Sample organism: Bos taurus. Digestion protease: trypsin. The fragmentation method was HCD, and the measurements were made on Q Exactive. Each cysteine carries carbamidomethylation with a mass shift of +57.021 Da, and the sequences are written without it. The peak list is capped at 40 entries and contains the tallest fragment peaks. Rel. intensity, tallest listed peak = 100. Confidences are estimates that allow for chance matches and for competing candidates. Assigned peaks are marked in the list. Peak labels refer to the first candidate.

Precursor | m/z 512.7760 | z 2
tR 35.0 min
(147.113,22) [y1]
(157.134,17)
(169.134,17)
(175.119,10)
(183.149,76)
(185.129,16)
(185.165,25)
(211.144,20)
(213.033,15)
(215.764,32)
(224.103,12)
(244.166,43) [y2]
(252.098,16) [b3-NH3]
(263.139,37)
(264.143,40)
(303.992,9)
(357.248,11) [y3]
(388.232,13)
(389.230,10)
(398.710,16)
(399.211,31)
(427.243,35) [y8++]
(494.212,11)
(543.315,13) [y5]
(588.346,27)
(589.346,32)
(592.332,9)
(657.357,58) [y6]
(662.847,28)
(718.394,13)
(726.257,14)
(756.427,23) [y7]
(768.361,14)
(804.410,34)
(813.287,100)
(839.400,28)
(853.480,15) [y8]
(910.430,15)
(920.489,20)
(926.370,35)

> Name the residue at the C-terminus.
Lysine [K].

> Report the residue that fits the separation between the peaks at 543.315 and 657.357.
A difference of 114.042 is observed; it matches asparagine (N), residue mass 114.043.

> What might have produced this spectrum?
NGPVNADLPK 0.99

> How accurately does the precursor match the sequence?
The expected m/z is 512.7747, making the error +2.5 ppm.